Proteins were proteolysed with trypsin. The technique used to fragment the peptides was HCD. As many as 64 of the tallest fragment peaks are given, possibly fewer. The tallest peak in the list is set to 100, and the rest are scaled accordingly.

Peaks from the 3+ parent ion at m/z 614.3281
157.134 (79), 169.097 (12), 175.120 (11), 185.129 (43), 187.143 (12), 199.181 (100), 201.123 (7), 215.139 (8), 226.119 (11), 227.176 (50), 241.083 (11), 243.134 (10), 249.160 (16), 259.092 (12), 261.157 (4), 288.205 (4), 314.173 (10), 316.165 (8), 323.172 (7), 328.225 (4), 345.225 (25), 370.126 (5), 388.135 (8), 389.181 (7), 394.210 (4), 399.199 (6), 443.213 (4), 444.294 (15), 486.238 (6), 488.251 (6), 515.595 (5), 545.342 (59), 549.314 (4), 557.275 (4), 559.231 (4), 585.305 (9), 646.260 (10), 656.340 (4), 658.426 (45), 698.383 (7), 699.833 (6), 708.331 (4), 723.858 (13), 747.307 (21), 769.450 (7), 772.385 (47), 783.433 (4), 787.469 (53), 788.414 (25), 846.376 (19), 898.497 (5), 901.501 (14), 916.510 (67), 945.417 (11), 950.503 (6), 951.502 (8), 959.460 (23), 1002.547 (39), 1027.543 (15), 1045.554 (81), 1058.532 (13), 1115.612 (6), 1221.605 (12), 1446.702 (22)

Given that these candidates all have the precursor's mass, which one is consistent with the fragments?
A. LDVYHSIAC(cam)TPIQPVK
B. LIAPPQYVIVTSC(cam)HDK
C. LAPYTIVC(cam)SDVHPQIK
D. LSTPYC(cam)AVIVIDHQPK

Option B, LIAPPQYVIVTSC(cam)HDK.

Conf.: 99%
Assignments:
199.181	a2
227.176	b2
323.172	PPQ internal
389.181	PQY internal
394.210	APPQ internal
399.199	y3
486.238	PPQY internal
488.251	PQYV internal
559.231	y4
585.305	PPQYV internal
646.260	y5
723.858	y12(2+)
747.307	y6
772.385	y13(2+)
783.433	b7
846.376	y7
959.460	y8
1058.532	y9
1221.605	y10
1446.702	y12